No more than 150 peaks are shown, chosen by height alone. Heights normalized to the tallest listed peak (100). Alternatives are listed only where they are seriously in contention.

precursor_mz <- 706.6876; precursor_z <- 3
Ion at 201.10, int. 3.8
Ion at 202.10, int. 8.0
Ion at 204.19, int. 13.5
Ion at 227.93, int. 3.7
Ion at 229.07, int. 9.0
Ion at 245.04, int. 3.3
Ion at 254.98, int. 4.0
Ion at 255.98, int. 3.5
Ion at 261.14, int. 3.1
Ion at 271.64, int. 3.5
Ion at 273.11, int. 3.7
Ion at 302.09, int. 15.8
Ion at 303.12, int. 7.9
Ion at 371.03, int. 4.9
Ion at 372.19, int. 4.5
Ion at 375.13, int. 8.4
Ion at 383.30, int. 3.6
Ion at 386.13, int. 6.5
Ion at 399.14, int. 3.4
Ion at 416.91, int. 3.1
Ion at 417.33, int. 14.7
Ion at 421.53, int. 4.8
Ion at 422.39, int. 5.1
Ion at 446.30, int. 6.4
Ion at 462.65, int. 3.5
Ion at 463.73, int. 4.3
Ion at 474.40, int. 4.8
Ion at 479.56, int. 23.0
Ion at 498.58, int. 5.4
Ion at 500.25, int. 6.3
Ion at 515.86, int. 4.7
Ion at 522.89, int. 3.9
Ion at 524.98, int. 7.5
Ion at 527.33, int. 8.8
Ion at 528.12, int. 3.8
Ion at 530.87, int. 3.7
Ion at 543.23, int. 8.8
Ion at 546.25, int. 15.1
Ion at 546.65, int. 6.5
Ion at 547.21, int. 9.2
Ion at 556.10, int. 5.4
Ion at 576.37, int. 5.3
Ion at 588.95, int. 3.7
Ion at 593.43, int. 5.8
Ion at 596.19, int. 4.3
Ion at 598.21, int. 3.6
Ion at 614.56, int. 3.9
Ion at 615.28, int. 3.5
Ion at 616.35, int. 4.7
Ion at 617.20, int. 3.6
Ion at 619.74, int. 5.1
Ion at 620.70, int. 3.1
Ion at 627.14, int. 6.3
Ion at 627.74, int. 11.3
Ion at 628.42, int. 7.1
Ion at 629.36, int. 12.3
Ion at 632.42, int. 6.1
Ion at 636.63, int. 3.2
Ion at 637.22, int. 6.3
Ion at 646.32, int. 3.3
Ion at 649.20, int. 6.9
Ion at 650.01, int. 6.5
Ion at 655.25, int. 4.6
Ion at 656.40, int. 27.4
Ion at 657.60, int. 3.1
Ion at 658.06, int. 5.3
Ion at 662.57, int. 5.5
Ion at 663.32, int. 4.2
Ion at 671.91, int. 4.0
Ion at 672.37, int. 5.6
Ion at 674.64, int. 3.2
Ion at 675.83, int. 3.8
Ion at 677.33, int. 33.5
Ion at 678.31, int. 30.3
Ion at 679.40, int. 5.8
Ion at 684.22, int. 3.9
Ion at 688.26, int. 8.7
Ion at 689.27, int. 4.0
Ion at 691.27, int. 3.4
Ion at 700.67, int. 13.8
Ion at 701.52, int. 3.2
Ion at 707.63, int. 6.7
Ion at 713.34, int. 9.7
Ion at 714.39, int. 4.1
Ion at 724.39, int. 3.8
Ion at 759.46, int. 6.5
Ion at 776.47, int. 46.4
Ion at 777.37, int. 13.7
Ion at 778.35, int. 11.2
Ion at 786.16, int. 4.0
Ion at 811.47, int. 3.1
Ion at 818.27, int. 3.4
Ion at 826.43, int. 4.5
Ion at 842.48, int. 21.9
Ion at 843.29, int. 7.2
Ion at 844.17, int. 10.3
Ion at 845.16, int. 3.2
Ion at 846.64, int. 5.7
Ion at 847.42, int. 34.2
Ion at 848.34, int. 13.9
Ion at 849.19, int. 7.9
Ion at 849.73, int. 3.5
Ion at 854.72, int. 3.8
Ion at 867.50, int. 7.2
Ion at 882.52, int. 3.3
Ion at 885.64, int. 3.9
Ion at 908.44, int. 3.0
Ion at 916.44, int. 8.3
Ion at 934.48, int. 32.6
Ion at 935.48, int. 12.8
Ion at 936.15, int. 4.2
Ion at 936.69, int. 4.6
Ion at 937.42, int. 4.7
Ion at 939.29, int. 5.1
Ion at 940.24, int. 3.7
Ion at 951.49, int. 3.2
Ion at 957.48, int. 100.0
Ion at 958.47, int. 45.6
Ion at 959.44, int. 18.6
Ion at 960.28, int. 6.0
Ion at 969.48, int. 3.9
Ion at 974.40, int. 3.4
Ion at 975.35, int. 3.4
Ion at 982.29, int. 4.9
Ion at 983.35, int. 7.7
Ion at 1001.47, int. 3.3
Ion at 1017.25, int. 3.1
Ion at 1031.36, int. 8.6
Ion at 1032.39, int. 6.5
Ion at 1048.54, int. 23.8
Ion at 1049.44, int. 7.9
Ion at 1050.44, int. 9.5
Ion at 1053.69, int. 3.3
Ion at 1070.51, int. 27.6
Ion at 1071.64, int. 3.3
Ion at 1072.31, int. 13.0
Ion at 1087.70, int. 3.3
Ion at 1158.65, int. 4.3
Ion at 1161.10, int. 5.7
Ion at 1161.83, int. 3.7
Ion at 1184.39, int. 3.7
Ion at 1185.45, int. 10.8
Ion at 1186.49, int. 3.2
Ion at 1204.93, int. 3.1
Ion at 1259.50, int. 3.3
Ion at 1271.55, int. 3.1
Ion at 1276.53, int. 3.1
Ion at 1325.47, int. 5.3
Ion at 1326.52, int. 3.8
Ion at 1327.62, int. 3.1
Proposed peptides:
1. LREGSIGEDLNSAVMENVGK | almost certain, 99%
PTMs: none; Chemical formula: C87H148N26O33S; Bond coverage: 13 of 19; Order not shown by the fragments: L1-S5, N17-V18, G19-K20
Fragment annotation:
957.48 b9
776.47 y7
958.47 b9 M+1
847.42 y8
677.33 y6
934.48 y9
1070.51 b10
656.40 b6
1048.54 y10
479.56 b9++
842.48 b8
546.25 y5
417.33 y4
848.34 y8 M+1
700.67 p-H2O+++
777.37 y7 M+1
204.19 y2
935.48 y9 M+1
713.34 b7
543.23 b5
1049.44 y10 M+1
843.29 b8 M+1
714.39 b7 M+1
1071.64 b10 M+1
1271.55 b12

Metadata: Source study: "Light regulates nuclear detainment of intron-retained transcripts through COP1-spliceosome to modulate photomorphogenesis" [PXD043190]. Origin (species): Arabidopsis thaliana. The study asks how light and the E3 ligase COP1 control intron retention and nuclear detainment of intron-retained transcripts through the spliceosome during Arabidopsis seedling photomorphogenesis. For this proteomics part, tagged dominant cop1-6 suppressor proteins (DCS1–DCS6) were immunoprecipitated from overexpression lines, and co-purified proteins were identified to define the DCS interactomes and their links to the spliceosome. Sample details: genotype: DCS6 overexpression (YFP tag); treatment: immunoprecipitation bait DCS6 (YFP tag). Proteolysis: trypsin. Acquired on Orbitrap Fusion with HCD. MS2 resolution: low (0.5 m/z tolerance).